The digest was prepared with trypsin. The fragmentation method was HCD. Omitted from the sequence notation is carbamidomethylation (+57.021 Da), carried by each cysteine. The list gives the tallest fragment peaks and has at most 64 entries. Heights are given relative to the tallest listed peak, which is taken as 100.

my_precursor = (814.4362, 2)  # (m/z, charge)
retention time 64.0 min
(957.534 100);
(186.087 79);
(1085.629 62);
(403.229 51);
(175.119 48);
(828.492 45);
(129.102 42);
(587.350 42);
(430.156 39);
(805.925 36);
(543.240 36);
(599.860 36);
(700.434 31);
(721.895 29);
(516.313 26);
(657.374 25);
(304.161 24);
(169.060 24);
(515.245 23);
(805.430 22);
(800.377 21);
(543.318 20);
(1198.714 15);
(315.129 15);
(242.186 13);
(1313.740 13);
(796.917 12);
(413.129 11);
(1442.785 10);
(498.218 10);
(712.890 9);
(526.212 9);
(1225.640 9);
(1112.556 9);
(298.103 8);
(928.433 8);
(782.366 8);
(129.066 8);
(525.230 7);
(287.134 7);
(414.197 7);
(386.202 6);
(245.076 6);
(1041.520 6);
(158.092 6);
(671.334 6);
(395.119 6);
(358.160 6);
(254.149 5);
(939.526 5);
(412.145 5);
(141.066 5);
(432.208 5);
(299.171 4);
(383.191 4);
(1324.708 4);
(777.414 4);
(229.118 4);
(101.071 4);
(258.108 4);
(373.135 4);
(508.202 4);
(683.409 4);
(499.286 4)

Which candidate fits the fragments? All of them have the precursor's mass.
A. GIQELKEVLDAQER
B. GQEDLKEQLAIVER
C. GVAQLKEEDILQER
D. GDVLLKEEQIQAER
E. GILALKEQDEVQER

Pick B, GQEDLKEQLAIVER. The counts of b and y ions that match are 4 for A, 27 for B, 3 for C, 3 for D and 3 for E.

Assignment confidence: confident
Ion assignments:
* 101.071 = imm Q
* 158.092 = a2
* 169.060 = b2-NH3
* 175.119 = y1
* 186.087 = b2
* 229.118 = internal-DL
* 242.186 = internal-LK
* 245.076 = internal-ED
* 258.108 = internal-QE
* 287.134 = a3
* 298.103 = b3-NH3
* 304.161 = y2
* 315.129 = b3
* 358.160 = internal-EDL
* 373.135 = internal-QED
* 386.202 = y3-NH3
* 403.229 = y3
* 412.145 = b4-H2O
* 413.129 = b4-NH3
* 430.156 = b4
* 499.286 = y4-NH3
* 515.245 = a5
* 516.313 = y4
* 525.230 = b5-H2O
* 526.212 = b5-NH3
* 543.240 = b5
* 543.318 = y9^2
* 587.350 = y5
* 599.860 = y10^2
* 657.374 = y11^2
* 671.334 = b6
* 683.409 = y6-NH3
* 700.434 = y6
* 712.890 = y12-H2O^2
* 721.895 = y12^2
* 777.414 = y13-NH3^2
* 782.366 = b7-H2O
* 800.377 = b7
* 805.430 = precursor-H2O^2
* 805.925 = precursor-NH3^2
* 828.492 = y7
* 928.433 = b8
* 939.526 = y8-H2O
* 957.534 = y8
* 1041.520 = b9
* 1085.629 = y9
* 1112.556 = b10
* 1198.714 = y10
* 1225.640 = b11
* 1313.740 = y11
* 1324.708 = b12
* 1442.785 = y12